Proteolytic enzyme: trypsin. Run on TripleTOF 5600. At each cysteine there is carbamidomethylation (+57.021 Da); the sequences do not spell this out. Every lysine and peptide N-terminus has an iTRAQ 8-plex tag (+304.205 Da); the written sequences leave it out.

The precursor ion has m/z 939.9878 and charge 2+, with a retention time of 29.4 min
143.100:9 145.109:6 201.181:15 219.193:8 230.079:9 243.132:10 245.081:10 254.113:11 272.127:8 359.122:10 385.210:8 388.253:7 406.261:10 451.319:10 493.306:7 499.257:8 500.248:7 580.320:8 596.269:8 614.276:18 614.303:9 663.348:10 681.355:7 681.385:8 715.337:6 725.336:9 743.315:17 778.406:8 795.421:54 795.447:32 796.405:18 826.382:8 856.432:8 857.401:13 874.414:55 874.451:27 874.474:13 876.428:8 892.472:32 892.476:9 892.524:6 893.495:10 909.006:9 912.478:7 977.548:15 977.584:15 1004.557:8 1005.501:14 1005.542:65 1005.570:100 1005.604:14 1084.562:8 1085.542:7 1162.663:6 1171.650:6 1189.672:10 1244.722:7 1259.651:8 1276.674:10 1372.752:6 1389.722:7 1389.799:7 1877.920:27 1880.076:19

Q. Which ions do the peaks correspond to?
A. 1005.542: b7, 874.414: y8, 795.421: b5, 892.472: b6, 874.451: b6-H2O, 614.276: internal PSSLND, 857.401: y8-NH3, 254.113: internal PSS-H2O, 406.261: b1, 1276.674: b10, 359.122: internal NDE, 243.132: y2-H2O, 681.385: b4, 580.320: b3, 1084.562: y10, 272.127: internal PSS, 385.210: internal LPSS, 1259.651: b10-NH3, 1372.752: b11-NH3

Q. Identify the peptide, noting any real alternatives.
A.
#1 TSSTNPLPSSLNDEL - 99%

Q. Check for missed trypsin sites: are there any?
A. The peptide contains none.

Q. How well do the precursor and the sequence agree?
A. We calculate m/z 939.9835, so the error is +4.5 ppm.